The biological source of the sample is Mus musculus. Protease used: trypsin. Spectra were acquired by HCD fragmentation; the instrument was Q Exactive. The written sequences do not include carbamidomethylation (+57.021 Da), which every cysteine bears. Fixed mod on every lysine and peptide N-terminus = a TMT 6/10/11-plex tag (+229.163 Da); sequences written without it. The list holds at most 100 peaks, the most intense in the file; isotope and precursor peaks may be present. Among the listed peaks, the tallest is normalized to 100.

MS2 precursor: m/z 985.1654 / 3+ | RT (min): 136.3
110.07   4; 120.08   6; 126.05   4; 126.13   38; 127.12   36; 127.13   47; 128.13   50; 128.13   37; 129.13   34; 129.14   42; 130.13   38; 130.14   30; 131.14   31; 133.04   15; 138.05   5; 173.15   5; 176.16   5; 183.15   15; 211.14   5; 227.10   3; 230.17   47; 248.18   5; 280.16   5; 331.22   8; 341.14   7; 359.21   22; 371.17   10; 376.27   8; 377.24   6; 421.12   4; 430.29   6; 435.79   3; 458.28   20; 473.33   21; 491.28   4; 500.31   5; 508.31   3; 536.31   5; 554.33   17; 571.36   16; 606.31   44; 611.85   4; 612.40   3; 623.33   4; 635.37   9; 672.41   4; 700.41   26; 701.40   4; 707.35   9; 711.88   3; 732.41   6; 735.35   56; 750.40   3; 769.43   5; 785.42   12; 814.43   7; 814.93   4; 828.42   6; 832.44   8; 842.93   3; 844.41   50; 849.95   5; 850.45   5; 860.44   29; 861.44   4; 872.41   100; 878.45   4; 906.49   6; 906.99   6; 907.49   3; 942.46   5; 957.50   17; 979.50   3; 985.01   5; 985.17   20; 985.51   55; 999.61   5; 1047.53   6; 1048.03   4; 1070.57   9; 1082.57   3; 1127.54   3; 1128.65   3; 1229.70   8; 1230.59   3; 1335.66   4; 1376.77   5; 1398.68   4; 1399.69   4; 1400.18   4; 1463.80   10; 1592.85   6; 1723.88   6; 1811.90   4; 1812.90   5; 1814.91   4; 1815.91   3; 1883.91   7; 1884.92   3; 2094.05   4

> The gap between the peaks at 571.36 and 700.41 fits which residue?
The peaks are 129.05 apart, matching glutamate (E) with residue mass 129.04.

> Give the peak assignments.
y1 +K at 376.27, y2 +P at 473.33, y5(2+) +QLR at 435.79, y6 +E at 999.61, y6(2+) at 500.31, y7 +E at 1128.65, y8 +T at 1229.70, y9 +F at 1376.77, y10 +S at 1463.80, y10(2+) at 732.41, y11 +E at 1592.85, y12 +M at 1723.88, y13 +C at 1883.91, y13(2+) at 942.46, y15 +PI at 2094.05, y15(2+) at 1047.53, y16(2+) +C at 1127.54, b1 +E at 359.21, b2 +V at 458.28, b3 +L at 571.36, b4 +E at 700.41, b5 +C at 860.44, b6 +P at 957.50, b7 +I at 1070.57, b8 +C at 1230.59, y3-17 at 612.40, a1 at 331.22, a2 at 430.29, a4 at 672.41, a5 at 832.44, p(3+) at 985.17, int CPI at 371.17, int CME at 421.12, imm(F) at 120.08, imm(C(cam)) at 133.04, intact tag at 230.17, reporter ion at 126.13, reporter ion at 127.12, reporter ion at 127.13, reporter ion at 128.13, reporter ion at 128.13, reporter ion at 129.13, reporter ion at 129.14, reporter ion at 130.13, reporter ion at 130.14, reporter ion at 131.14, b4 M+1 at 701.40, b5 M+1 at 861.44, y15(2+) M+1 at 1048.03, y13 M+1 at 1884.92

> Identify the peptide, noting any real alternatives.
EVLECPICMESFTEEQLRPK - confident